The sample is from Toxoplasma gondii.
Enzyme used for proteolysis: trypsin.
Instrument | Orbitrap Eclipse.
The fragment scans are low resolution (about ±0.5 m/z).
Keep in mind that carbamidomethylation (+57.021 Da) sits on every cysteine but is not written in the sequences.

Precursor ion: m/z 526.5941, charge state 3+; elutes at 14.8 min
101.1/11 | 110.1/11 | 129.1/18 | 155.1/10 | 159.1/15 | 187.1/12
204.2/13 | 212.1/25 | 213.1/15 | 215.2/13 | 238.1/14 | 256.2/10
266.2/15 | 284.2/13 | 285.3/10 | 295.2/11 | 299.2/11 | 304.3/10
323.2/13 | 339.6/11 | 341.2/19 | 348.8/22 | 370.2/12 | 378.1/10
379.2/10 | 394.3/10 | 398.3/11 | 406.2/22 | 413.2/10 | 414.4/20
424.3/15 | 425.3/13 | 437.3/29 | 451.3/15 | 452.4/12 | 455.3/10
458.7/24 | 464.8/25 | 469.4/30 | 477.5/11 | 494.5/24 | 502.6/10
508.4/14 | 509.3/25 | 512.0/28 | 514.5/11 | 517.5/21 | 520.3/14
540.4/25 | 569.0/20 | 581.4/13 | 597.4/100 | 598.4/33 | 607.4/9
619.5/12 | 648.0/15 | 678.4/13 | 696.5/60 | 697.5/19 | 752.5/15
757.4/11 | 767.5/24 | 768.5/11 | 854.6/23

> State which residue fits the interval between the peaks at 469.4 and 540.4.
The peaks are 71.0 apart, matching alanine (A) with residue mass 71.0.

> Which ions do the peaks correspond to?
204.2 y2 +GK; 469.4 y4 +QH; 540.4 y5 +A; 597.4 y6 +G; 696.5 y7 +V; 767.5 y8 +A; 854.6 y9 +S; 512.0 y11++ +PA; 569.0 y13++ +GG; 648.0 y15++ +GT; 284.2 b3 +EGP; 406.2 b10++; 451.3 y4-H2O; 678.4 y7-H2O; 424.3 b5-H2O; 323.2 b4-H2O or y3-H2O; 341.2 b4 or y3; 619.5 b15++ or y14++; 110.1 imm(H); 598.4 y6 isotope; 697.5 y7 isotope; 768.5 y8 isotope

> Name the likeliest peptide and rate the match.
* EGPGTGGPASAVGAQHGK (confidence 0.99)

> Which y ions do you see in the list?
y2, y4, y5, y6, y7, y8, y9, y11, y13 and y15.

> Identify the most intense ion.
The ion at m/z 597.4 is y6, corresponding to the last 6 residues (GAQHGK), charge 1+.

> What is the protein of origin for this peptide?
Uncharacterized protein (TGME49_305900, A0A125YLM8), residues 109 to 126.